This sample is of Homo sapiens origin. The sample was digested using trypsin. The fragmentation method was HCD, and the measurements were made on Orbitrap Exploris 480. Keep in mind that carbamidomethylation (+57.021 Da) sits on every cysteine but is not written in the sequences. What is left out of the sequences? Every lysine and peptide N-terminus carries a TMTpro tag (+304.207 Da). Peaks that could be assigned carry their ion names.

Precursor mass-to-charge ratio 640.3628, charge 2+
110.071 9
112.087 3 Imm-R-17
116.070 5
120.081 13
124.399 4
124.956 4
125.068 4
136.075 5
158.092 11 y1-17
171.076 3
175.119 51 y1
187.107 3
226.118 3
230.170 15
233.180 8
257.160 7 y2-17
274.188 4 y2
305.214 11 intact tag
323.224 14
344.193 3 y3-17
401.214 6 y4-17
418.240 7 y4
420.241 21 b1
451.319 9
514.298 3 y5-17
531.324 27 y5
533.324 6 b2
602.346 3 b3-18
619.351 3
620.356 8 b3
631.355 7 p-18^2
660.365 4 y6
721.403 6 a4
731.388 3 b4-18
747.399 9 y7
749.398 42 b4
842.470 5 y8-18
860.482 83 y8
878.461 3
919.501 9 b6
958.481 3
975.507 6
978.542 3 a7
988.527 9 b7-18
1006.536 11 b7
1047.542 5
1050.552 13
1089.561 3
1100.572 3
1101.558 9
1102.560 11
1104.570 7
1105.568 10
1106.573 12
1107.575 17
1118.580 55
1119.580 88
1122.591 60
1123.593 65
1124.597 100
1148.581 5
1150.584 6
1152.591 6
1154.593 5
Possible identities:
* DLSELGSVR (confidence 99%)
Mods: only the fixed ones; Calculated monoisotopic mass: 1278.7104 Da; Precursor error: +0.5 ppm; Bond coverage: 8 of 8; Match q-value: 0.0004; Protein: Plectin (PLEC, Q15149); Residues: 3477-3485; Protein's organism: Homo sapiens; Observed mass: 1278.711 Da; Residues the ladder does not order: none